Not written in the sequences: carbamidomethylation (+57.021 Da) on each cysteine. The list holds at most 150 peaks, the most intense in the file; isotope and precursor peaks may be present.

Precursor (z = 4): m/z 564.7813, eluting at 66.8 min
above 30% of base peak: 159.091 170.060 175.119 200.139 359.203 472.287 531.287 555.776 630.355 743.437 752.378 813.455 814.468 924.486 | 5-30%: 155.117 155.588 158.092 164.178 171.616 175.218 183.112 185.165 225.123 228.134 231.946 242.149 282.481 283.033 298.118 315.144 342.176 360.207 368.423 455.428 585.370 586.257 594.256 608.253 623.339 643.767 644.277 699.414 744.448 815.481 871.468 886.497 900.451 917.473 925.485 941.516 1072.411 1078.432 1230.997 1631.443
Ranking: {"NIDDGTADRPYSHALVAGIDR": "90%"}
Elemental formula: C95H150N30O34
Calculated monoisotopic mass: 2255.0931 Da
Mass error: +1.3 ppm
Intensity explained: 27%
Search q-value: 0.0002
Protein: 60S ribosomal protein L27 (RPL27, A0A671X2M2)
Position in protein: 28-48
Precursor neutral mass: 2255.096 Da
Residues the ladder does not order: N1-I2, D3-H13, A17-D20
Peak annotations: y1-NH3 158.092, y1 175.119, a2 200.139, b2 228.134, int AGI 242.149, y5 531.287, y6 630.355, b12-H2O²⁺ 644.277, y7 743.437, y8 814.468
Probably mixed in: WQNNLLPSR (2+), giving b2 315.144, y3 359.203, y4 472.287, y5 585.370, y6 699.414, y7 813.455, y8 941.516

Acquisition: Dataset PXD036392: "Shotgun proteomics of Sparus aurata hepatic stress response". Taxon: Sparus aurata. Sample details: material: liver; trial: net handling; time: 45 days. Digested with trypsin. What were the spectra measured on? Q Exactive.